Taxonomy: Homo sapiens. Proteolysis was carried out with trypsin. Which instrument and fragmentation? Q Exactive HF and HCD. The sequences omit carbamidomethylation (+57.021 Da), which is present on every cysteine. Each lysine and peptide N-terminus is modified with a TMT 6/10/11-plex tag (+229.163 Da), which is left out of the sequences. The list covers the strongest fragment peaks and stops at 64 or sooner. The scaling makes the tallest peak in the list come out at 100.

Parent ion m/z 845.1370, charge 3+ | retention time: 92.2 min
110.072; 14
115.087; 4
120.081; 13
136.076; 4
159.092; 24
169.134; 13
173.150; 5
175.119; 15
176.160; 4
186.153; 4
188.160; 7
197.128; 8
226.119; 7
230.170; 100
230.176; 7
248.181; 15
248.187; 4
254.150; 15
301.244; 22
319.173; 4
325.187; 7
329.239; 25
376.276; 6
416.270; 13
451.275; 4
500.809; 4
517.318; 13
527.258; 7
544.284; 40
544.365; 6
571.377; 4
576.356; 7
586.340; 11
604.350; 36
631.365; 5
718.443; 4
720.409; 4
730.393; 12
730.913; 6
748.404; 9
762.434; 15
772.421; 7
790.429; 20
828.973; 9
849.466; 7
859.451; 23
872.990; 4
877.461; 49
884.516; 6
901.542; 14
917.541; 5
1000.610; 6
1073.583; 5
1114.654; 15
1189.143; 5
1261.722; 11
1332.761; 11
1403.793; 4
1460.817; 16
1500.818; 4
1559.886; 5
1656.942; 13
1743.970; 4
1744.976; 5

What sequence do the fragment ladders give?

Converting the precursor at m/z 845.1370 (3+) to neutral mass gives 2532.389 Da.

y ladder from the C-terminus, baseline water + proton = 19.018:
y1 175.119: +156.101 = R
y3 319.173: +144.054 = a mass that would fit G + S
y5 544.284: +225.111 = a mass that would fit P + Q
y6 901.542: +357.258 = K(+229.16)
y7 1000.610: +99.068 = V
y8 1114.654: +114.044 = N
y9 1261.722: +147.068 = F
y10 1332.761: +71.039 = A
y11 1403.793: +71.032 = A
y12 1460.817: +57.024 = G
y13 1559.886: +99.069 = V
y14 1656.942: +97.056 = P
y15 1743.970: +87.028 = S
Subtract the last y ion from the whole peptide (MH+): 789.43 = a gap that this step does not resolve

Reading from the N-terminal end, the b series starts at a proton (1.007):
b1 329.239: +328.232 = V with the terminal +229.16
b2 416.270: +87.031 = S
b3 517.318: +101.048 = T
b4 604.350: +87.032 = S
b5 790.429: +186.079 = W
b6 877.461: +87.032 = S
b8 1073.583: +196.122 = a mass that would fit P + V

What the steps support is VSTSWSPVGAAFNVK[gap 225.111][gap 144.054]R; they leave the rest open.

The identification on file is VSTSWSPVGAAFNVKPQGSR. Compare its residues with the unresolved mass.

The gap of 225.111 is PQ, calculated 225.111.
The gap of 144.054 is GS, calculated 144.053.
The peptide's calculated mass is 2532.385 Da.

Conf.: 99%
Peak assignments:
* 120.081 = F immonium
* 159.092 = W immonium
* 169.134 = internal PV-CO
* 175.119 = y1+
* 197.128 = internal PV
* 226.119 = internal PQ
* 230.170 = tag ion
* 254.150 = internal PVG
* 301.244 = a1+
* 319.173 = y3+
* 325.187 = internal PVGA
* 329.239 = b1+
* 416.270 = b2+
* 451.275 = y6++
* 500.809 = y7++
* 517.318 = b3+
* 527.258 = y5-NH3+
* 544.284 = y5+
* 571.377 = internal NVK
* 576.356 = a4+
* 586.340 = b4-H2O+
* 604.350 = b4+
* 631.365 = y9++
* 718.443 = internal FNVK
* 730.913 = y12++
* 762.434 = a5+
* 772.421 = b5-H2O+
* 790.429 = b5+
* 828.973 = y14++
* 849.466 = a6+
* 859.451 = b6-H2O+
* 877.461 = b6+
* 884.516 = y6-NH3+
* 901.542 = y6+
* 1000.610 = y7+
* 1073.583 = b8+
* 1114.654 = y8+
* 1261.722 = y9+
* 1332.761 = y10+
* 1403.793 = y11+
* 1460.817 = y12+
* 1559.886 = y13+
* 1656.942 = y14+
* 1743.970 = y15+
* 1744.976 = y15+ iso1